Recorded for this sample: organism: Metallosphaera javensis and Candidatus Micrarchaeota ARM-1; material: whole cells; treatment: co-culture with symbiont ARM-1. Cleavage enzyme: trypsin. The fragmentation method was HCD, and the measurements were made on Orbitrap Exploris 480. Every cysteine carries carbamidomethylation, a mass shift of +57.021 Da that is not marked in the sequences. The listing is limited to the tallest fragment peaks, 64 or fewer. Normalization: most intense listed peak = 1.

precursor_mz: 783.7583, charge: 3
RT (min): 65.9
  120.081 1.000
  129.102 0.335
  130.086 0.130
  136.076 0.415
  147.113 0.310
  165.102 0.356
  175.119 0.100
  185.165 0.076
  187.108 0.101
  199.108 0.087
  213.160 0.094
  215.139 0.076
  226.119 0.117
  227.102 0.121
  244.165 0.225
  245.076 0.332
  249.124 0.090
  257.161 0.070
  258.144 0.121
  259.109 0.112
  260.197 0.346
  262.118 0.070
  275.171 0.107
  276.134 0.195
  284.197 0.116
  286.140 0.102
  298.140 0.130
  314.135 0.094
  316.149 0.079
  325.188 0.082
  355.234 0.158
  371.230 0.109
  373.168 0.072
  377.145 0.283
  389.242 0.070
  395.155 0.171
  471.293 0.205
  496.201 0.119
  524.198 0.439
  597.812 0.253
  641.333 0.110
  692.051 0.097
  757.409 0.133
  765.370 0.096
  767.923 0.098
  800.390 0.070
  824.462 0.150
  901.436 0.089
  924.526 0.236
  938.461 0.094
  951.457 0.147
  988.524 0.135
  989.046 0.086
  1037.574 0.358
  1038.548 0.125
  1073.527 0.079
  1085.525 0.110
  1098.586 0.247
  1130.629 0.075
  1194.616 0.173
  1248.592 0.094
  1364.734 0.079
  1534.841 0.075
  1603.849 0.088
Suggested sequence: FQPQ(deam)SILAVASRPYAFTPVQK
Certainty: 99%
Elemental formula: C110H169N27O30 | Error: +0.1 ppm | Share of listed intensity explained: 45% | Backbone bonds with an ion: 10 of 20 | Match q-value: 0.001 | Precursor neutral mass: 2348.253 Da | Residues the ladder does not order: F1-Q2, S5-I6, A8-V9, A10-T17
Ions assigned: 120.081 is immonium F, 136.076 is immonium Y, 1037.574 is y19(2+), 129.102 is y1-18, 147.113 is y1, 924.526 is y17(2+), 471.293 is y4, 276.134 is b2, 355.234 is int. LAVA, 824.462 is y15(2+), 988.524 is b18(2+), 130.086 is y1-17, 258.144 is y2-17, 284.197 is int. LAV, 259.109 is b2-17, 275.171 is y2, 767.923 is y14(2+), 692.051 is y19(3+), 314.135 is int. PQ(deam)S, 989.046 is y18(2+), 325.188 is int. PVQ, 1364.734 is y12, 1534.841 is y14, 257.161 is y2-18